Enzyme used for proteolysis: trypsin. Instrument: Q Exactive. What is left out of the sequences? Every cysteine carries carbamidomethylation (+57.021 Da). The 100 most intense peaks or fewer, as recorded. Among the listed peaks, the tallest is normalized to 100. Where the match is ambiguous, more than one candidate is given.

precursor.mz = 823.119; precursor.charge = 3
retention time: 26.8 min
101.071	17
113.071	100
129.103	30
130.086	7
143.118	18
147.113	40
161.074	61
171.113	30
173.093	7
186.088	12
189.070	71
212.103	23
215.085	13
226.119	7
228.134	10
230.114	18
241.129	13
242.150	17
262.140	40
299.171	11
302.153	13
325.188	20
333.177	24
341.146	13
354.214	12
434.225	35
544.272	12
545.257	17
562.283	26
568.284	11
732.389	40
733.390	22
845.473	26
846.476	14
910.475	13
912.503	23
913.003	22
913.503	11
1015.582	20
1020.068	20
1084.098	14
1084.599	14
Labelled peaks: y1 +K = 147.113, y2 +D = 262.140, y3 +A = 333.177, y4 +T = 434.225, y5 +Q = 562.283, y7 +GI = 732.389, y8 +I = 845.473, y10 +GI = 1015.582, y17^2 = 912.503, b2 +GM = 189.070, b3 +L = 302.153, y1-H2O = 129.103, y1-NH3 = 130.086, y5-H2O = 544.272, y5-NH3 = 545.257, a2 = 161.074, internal LG-CO = 143.118, internal LG = 171.113, internal AT = 173.093, internal QT-H2O = 212.103, internal QT = 230.114, internal QI = 242.150, internal QIG = 299.171, internal PDQ = 341.146, imm Q = 101.071, y7+i = 733.390, y8+i = 846.476, y17^2+i = 913.003, y17^2+2i = 913.503
Best candidate: GMLGATIAQRPDQIGIIGIQTADK (good, 90%)
PTMs: none
Chemical formula: C106H183N31O34S
Calculated mass: 2466.3264 Da
Matched intensity: 73%
Bond coverage: 11 of 23
Neutral mass: 2466.335 Da
Stretches of unproven order: G1-M2, G4-I7, A8-I14, G15-I16, G18-I19